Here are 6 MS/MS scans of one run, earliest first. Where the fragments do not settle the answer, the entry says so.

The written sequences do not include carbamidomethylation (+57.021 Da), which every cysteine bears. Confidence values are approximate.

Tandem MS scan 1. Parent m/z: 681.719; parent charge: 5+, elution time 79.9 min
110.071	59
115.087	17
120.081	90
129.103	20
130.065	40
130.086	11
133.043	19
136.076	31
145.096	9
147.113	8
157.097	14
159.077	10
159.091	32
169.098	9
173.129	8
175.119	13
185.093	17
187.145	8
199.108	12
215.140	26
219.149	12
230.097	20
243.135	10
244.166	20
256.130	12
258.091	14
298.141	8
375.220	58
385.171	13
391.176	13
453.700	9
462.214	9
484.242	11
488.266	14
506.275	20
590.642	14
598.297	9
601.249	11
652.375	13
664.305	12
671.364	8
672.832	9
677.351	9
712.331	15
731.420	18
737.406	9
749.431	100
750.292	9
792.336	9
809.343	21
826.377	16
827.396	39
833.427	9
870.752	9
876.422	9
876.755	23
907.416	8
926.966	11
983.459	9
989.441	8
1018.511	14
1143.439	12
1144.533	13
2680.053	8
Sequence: SPAEVNNNPCLENNGGCSHLCFALPGLHTPK (prob. 0.90)
Assigned peaks:
  749.431 y7
  120.081 immonium F
  110.071 immonium H
  375.220 y7++
  215.140 internal LE-CO
  809.343 b8-NH3
  230.097 internal PC-CO
  506.275 internal PGLHT
  129.103 y1-H2O
  244.166 y2
  133.043 immonium C(cam)
  731.420 y7-H2O
  185.093 b2
  826.377 b8
  712.331 b7
  157.097 a2
  258.091 internal PC
  652.375 y6
  385.171 b4
  199.108 internal TP
  256.130 b3
  130.086 y1-NH3
  484.242 b5
  243.135 internal LE
  169.098 internal PA
  147.113 y1
  298.141 internal PAE

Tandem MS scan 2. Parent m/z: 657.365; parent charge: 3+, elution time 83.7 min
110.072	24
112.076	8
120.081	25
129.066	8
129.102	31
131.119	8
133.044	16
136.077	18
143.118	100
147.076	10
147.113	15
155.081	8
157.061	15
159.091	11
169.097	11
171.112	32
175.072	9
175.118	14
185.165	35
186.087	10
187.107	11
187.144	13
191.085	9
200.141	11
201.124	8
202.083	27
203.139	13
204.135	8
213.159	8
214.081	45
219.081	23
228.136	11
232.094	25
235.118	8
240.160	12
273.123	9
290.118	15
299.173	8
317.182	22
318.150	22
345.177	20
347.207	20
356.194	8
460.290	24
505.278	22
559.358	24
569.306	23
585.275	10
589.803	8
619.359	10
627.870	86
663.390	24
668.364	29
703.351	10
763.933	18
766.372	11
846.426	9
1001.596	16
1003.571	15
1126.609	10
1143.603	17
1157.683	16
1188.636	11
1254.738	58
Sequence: SSGLVSNAPGVQIRVPGFGK (prob. 0.99)
Assigned peaks:
  627.870 y12++
  1254.738 y12
  214.081 b3-H2O
  129.102 y1-H2O
  232.094 b3
  120.081 immonium F
  663.390 y13++
  505.278 y5
  317.182 a4
  345.177 b4
  763.933 y15++
  1157.683 y11
  1001.596 y9
  147.113 y1
  157.061 b2-H2O
  187.107 y2-NH3
  619.359 y12-NH3++
  147.076 a2
  175.072 b2
  273.123 internal SNA
  204.135 y2

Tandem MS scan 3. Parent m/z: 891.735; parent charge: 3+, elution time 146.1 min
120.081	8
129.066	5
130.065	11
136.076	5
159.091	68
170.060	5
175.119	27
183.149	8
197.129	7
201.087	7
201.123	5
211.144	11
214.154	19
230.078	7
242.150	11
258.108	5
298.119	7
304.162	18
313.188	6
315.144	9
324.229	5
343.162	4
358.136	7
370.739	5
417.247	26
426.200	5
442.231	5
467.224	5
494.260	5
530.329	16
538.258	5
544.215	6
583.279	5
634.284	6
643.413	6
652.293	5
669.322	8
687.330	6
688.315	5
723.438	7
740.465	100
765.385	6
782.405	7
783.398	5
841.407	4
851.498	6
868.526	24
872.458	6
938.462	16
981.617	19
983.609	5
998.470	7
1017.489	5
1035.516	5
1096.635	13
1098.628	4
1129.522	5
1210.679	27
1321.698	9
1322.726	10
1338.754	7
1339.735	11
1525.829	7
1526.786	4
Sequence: (pyro)-QGLQGAQM(ox)GQPWCFFPPSYPSYK (prob. 0.60)
Assigned peaks:
  159.091 immonium W
  938.462 y8
  120.081 immonium F
  494.260 y4
  467.224 b5
  538.258 b6
  136.076 immonium Y
  841.407 y7
Further peaks fit a co-eluting peptide: QIAEGTSISEMWQNDLQPLLIER/3 at m/z 891.12, with y1 175.119, b2 242.150, y2 304.162, b3 313.188, y3 417.247, b4 442.231, y4 530.329, y5 643.413, b7 687.330, y6 740.465, y7 868.526, y9 1096.635, y10 1210.679

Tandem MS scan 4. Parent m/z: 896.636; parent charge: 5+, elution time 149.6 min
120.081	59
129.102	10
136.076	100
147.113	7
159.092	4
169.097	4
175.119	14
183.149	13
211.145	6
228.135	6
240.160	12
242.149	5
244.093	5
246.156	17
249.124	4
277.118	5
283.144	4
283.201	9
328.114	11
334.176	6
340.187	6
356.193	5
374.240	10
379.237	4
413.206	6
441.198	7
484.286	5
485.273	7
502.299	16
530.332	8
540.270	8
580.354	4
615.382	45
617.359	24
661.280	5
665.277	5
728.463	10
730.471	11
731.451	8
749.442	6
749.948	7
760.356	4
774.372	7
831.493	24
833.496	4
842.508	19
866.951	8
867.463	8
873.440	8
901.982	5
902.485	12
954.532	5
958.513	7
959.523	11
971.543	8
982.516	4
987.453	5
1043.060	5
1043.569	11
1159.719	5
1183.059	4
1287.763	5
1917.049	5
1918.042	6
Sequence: IGYPDDIVSNDNKLNNEYLELNYKEDEYFENIIQNLK (prob. 0.90)
Assigned peaks:
  136.076 immonium Y
  120.081 immonium F
  615.382 y5
  842.508 y7
  502.299 y4
  328.114 internal PDD
  728.463 y6
  129.102 y1-H2O
  374.240 y3
  540.270 internal PDDIV
  971.543 y8
  873.440 b8
  441.198 internal PDDI
  147.113 y1
  485.273 y4-NH3
  774.372 b7
  334.176 b3
  228.135 internal LN
  277.118 internal FE
  954.532 y8-NH3
  661.280 b6
  484.286 y4-H2O
  244.093 internal NE
  356.193 internal IQN
  242.149 internal IQ
  249.124 internal FE-CO

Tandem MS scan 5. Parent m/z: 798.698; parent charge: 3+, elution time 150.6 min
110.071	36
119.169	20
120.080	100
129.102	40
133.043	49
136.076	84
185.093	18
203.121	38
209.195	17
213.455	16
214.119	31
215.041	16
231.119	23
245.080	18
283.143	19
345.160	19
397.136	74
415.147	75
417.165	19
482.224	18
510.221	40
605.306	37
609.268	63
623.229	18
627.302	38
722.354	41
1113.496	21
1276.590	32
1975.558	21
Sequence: (pyro)-QTDSLVMVNFYNNYISCTNK (prob. 0.90)
Assigned peaks:
  120.080 immonium F
  136.076 immonium Y
  415.147 b4
  397.136 b4-H2O
  609.268 y5
  133.043 immonium C(cam)
  722.354 y6
  510.221 b5-H2O
  129.102 y1-H2O
  203.121 internal VM-CO
  627.302 b6
  214.119 internal VN
  231.119 internal VM
  1113.496 y9
  345.160 internal MVN
  185.093 a2

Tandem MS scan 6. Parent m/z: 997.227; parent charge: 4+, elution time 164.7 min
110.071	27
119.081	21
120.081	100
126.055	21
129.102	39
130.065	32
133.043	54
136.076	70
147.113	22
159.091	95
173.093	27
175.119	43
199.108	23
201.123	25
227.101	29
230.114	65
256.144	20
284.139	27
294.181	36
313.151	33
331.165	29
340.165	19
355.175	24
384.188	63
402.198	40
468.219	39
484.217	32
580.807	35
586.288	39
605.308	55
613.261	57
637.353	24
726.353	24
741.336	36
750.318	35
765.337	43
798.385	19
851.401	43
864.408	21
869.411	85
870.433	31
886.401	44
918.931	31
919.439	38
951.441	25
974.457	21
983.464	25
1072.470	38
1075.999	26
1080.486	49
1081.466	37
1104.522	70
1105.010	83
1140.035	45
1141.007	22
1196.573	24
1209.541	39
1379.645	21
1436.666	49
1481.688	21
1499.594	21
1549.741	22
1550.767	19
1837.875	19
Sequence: TQTAPGGQGAPWAEELLAGWQSAELGGLHWGQDYEFK (prob. 0.99)
Assigned peaks:
  120.081 immonium F
  159.091 immonium W
  869.411 b10
  1104.522 y19++
  136.076 immonium Y
  230.114 b2
  384.188 b4-H2O
  613.261 internal PWAEE
  1436.666 y12
  1140.035 y20++
  886.401 y7
  851.401 b10-H2O
  402.198 b4
  468.219 internal PGGQGA
  1209.541 y9
  586.288 y4
  129.102 y1-H2O
  1072.470 y8
  919.439 y16++ isotope
  294.181 y2
  313.151 b3-H2O
  484.217 internal PWAE
  918.931 y16++
  331.165 b3
  284.139 internal PW
  173.093 internal TA
  110.071 immonium H
  1075.999 y18++
  355.175 internal APW
  1196.573 y21++
  147.113 y1
  1549.741 y13
  974.457 y17-NH3++
  1481.688 b15
  1379.645 y11
  256.144 internal PW-CO
  798.385 b9
  1837.875 b35-H2O++
  1550.767 b30++

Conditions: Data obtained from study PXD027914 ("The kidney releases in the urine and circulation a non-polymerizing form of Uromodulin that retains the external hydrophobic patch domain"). Taxonomy: Homo sapiens. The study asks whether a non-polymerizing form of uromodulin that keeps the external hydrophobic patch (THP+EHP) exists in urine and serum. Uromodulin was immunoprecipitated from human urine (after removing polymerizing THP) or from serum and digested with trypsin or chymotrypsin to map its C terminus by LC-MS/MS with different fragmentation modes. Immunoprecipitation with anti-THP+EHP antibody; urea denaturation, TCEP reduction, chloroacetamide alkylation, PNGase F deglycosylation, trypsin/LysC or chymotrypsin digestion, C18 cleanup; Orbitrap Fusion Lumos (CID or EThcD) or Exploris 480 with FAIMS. Conditions of this sample: material: urine; method: Orbitrap Exploris 480, FAIMS 3 compensation voltages, 180 min gradient. The digesting enzyme was trypsin. Fragment ions were generated by HCD.